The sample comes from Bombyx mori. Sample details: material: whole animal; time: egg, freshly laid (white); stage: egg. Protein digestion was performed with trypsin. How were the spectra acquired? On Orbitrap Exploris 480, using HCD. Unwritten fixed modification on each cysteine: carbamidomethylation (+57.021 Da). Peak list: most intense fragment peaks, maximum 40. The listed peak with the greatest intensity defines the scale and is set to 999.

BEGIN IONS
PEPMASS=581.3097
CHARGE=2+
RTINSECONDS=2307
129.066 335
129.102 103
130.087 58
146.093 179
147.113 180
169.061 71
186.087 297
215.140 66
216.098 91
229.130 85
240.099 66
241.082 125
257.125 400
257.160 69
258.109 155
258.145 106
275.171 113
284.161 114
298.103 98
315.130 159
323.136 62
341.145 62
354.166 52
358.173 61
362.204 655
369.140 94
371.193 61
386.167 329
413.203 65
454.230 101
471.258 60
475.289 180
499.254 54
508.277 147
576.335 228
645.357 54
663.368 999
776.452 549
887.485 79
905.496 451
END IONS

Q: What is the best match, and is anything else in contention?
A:
  AGQEISTISQK [confident, 99%]

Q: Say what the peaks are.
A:
ion	m/z
y1 +K	147.113
y2 +Q	275.171
y3 +S	362.204
y4 +I	475.289
y5 +T	576.335
y6 +S	663.368
y7 +I	776.452
y8 +E	905.496
b2 +AG	129.066
b3 +Q	257.125
b4 +E	386.167
b5 +I	499.254
y1-H2O	129.102
y1-NH3	130.087
y2-H2O	257.160
y2-NH3	258.145
y6-H2O	645.357
y8-H2O	887.485
y9-H2O++	508.277
b3-NH3	240.099
b4-NH3	369.140
a3	229.130
a4	358.173
a5	471.258
internal GQ	186.087
internal TI	215.140
internal SQ	216.098
internal QE	258.109
internal GQE	315.130
internal QEI	371.193

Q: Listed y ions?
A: y1, y2, y3, y4, y5, y6, y7 and y8.

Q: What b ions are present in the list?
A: b2, b3, b4 and b5.

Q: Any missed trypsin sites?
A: Zero missed sites.

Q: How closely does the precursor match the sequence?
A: The error is +1.0 ppm, given a calculated m/z of 581.3091.